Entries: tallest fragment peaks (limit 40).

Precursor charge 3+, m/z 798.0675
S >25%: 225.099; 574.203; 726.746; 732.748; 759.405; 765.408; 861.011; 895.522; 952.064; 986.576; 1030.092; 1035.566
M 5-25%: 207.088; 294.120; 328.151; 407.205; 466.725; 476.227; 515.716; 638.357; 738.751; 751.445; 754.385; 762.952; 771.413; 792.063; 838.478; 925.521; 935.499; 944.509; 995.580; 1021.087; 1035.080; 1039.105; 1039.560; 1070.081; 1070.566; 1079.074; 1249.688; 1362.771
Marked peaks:
207.088: b2-H2O+
225.099: b2+
294.120: b3-H3PO4+
407.205: b4-H3PO4+
466.725: b8-H3PO4++
515.716: b8++
574.203: b5-H3PO4+
638.357: y6+
751.445: y7+
762.952: y14++
765.408: precursor-H3PO4+++
792.063: precursor-H2O+++
838.478: y8+
861.011: y16++
895.522: y17-H3PO4++
935.499: y17-H2O++
944.509: y17++
952.064: y18-H3PO4++
1035.566: y19-H3PO4++
1039.560: y10+
1079.074: y20-H3PO4++
1249.688: y12+
1362.771: y13+
Plausible peptides: {"HSS(ph)IS(ph)PVR(+6)LPLNSSLGAELSR(+6)": "probable"}
Modified residues: phosphorylation on S3, phosphorylation on S5, a heavy SILAC label on R8 and a heavy SILAC label on R21 | Molecular formula: C83[13C]12H164N30O37P2 | Calculated monoisotopic mass: 2391.1751 Da | Matched intensity: 63% | Backbone bonds with an ion: 10 of 20 | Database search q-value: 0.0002 | Precursor neutral mass: 2391.181 Da | Order not fixed by the main ion series: H1-S2, S3-I4, P6-V7, P10-L11, N12-S13, G16-R21

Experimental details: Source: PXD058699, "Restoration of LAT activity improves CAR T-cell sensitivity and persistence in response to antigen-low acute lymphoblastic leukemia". This sample is of Homo sapiens origin. Sample conditions: strain: Jurkat (CD22BBz CAR clone) co-incubated with NALM6; material: cells; time: 15 min co-incubation; extract: phosphopeptides (TiO2 and Fe-NTA enrichment); fraction: high pH fraction 11. Protease for the digest: trypsin. The peptide ions were fragmented by HCD; the mass spectrometer was Q Exactive HF-X.